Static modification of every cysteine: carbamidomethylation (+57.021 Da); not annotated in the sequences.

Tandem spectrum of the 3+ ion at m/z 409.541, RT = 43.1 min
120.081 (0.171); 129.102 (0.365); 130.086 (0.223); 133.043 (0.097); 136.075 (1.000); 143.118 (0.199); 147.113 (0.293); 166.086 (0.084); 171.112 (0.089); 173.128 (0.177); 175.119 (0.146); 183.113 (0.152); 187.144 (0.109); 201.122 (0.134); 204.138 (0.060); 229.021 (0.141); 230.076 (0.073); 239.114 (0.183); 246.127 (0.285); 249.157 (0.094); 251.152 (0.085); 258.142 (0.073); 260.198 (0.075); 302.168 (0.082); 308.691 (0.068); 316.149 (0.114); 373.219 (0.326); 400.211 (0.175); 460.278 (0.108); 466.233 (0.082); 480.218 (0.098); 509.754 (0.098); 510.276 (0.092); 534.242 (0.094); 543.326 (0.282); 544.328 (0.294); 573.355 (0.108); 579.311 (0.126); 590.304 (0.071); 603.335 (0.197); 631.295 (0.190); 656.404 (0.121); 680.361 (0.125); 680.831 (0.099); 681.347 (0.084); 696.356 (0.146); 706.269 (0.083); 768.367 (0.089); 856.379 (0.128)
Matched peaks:
175.12 y1
373.22 y3
510.28 y4
696.36 y5
856.38 y6
171.11 b2
258.14 b3
143.12 a2
133.04 C(cam) immonium
Top hit: VASLCWHPTR (99%)
Mods: only the fixed ones
Elemental formula: C54H83N17O14S
Cleavages seen: 7 of 9
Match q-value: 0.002
Neutral mass: 1225.601 Da

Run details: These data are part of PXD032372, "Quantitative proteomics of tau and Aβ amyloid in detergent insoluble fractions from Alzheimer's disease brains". Sampled organism(s): Homo sapiens. Recorded for this sample: material: frontal cortex; clinical group: Alzheimer's disease. The enzyme used for digestion was trypsin. Spectra from Orbitrap Eclipse, fragmentation method HCD.